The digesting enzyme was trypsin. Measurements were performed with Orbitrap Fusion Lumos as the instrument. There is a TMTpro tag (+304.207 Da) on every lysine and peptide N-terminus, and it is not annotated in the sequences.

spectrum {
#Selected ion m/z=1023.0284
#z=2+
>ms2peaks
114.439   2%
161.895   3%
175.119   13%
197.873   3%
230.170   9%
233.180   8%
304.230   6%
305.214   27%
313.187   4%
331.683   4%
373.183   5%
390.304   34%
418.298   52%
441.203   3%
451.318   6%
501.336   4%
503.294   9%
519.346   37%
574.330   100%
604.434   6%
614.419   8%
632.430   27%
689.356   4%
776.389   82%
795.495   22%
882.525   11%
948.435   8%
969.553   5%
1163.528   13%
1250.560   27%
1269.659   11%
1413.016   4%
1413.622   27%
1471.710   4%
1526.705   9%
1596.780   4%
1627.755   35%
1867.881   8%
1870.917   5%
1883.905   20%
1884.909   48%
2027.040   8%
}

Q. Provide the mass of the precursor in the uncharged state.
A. It comes to 2044.042 Da, via (m/z − 1.00728) × 2.

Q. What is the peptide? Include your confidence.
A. ITLYSSQGDSDALQSR, 99%

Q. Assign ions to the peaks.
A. 175.119 [y1], 503.294 [y4], 574.330 [y5], 689.356 [y6], 776.389 [y7], 948.435 [y9], 1163.528 [y11], 1250.560 [y12], 1413.622 [y13], 1526.705 [y14], 1627.755 [y15], 418.298 [b1], 519.346 [b2], 632.430 [b3], 795.495 [b4], 882.525 [b5], 969.553 [b6], 1269.659 [b9], 1471.710 [b11], 1870.917 [b15], 373.183 [y3-NH3], 501.336 [b2-H2O], 614.419 [b3-H2O], 390.304 [a1], 604.434 [a3], 313.187 [int. ALQ], 305.214 [intact tag]